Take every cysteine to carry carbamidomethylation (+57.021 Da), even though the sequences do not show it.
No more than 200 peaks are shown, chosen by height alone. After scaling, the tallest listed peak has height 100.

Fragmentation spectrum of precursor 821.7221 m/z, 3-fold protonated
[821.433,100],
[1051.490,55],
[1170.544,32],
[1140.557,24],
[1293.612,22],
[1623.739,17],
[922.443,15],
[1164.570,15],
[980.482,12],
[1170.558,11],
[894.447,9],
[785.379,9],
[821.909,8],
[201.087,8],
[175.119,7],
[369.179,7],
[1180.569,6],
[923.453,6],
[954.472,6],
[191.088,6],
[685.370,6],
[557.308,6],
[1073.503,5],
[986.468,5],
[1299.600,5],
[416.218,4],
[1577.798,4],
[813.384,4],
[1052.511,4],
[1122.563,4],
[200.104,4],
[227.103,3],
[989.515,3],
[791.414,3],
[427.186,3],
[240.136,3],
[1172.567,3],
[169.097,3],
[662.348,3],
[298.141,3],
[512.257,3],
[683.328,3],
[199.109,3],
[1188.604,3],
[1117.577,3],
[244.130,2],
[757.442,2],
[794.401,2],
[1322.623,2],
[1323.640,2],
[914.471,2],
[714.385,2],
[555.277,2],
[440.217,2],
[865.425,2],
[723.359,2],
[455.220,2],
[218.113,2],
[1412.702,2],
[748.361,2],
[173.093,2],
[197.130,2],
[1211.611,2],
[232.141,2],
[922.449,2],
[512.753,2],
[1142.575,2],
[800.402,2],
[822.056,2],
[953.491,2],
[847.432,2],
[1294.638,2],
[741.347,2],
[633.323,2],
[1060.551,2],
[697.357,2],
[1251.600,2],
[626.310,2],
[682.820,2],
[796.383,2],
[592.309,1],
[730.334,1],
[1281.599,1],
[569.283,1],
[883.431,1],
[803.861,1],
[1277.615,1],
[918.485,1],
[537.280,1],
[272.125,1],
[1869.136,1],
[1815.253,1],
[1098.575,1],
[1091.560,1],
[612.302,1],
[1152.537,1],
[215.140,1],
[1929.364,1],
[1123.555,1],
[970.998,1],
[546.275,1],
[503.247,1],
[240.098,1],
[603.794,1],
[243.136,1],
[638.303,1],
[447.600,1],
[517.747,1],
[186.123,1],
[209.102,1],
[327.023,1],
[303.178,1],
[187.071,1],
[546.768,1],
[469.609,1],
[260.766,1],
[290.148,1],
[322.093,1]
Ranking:
#1 ALRAEEDHELEPSGEDQPAVDR, probable, 90%
Modified residues: none
Error: +5.5 ppm
Residues the ladder does not order: A1-D7, G14-E15, P18-V20
What each peak is: 169.097 = internal PA | 173.093 = internal AE-CO | 175.119 = y_1 | 187.071 = internal GE | 199.109 = internal EP-CO | 201.087 = internal AE | 215.140 = internal EL-CO | 227.103 = internal EP | 243.136 = internal EL | 290.148 = y_2 | 557.308 = y_5 | 638.303 = b_11-H2O++ | 685.370 = y_6 | 730.334 = b_13-H2O++ | 785.379 = b_7 | 800.402 = y_7 | 894.447 = a_8 | 922.443 = b_8 | 923.453 = b_8 isotope | 986.468 = y_9 | 1051.490 = b_9 | 1073.503 = y_10 | 1152.537 = y_11-H2O | 1164.570 = b_10 | 1170.544 = y_11 | 1281.599 = y_12-H2O | 1293.612 = b_11 | 1299.600 = y_12 | 1412.702 = y_13

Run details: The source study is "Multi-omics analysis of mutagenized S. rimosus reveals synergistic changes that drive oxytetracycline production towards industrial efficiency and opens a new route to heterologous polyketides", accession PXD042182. Taxonomy: Streptomyces rimosus subsp. rimosus. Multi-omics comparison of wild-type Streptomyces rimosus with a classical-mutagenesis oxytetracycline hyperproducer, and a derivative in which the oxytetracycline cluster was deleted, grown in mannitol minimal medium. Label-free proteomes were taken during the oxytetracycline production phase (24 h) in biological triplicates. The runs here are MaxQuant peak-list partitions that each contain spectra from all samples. Digestion: trypsin. The instrument in this experiment was Q Exactive HF. The peak lists were processed by MaxQuant, which moves fragments of known charge to their 1+ m/z.